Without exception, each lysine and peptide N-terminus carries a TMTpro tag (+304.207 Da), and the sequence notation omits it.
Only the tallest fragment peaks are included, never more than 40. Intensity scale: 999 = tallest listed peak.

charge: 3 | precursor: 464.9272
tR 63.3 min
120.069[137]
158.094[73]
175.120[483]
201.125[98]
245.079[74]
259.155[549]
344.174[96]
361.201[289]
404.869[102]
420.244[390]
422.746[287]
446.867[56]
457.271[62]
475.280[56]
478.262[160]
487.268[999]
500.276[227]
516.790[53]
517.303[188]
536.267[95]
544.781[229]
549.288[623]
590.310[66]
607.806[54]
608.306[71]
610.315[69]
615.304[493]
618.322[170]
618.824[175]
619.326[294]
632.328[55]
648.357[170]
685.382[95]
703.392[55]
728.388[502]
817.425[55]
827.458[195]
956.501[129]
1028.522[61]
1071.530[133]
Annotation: {"y1": 175.120, "y2": 361.201, "y3": 517.303, "y3++": 259.155, "y6++": 422.746, "y7++": 487.268, "b1": 420.244, "b2": 549.288, "b3": 648.357, "b6++": 516.790, "y1-NH3": 158.094, "y2-NH3": 344.174, "y3-NH3": 500.276, "y5-NH3": 728.388, "y6-NH3": 827.458, "y7-NH3": 956.501, "y7-H2O++": 478.262}
ID: DEVVERWR 60%; alternatively DVEVERWR 10%; alternatively something else 30%
Neutral mass: 1391.760 Da

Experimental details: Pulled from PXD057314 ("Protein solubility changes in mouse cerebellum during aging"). The origin of the sample is Mus musculus. Conditions of this sample: run type: fraction series; material: cerebellum; fraction: 54. The proteins were cleaved with trypsin. MS instrument: Orbitrap Exploris 480 | fragmentation: HCD.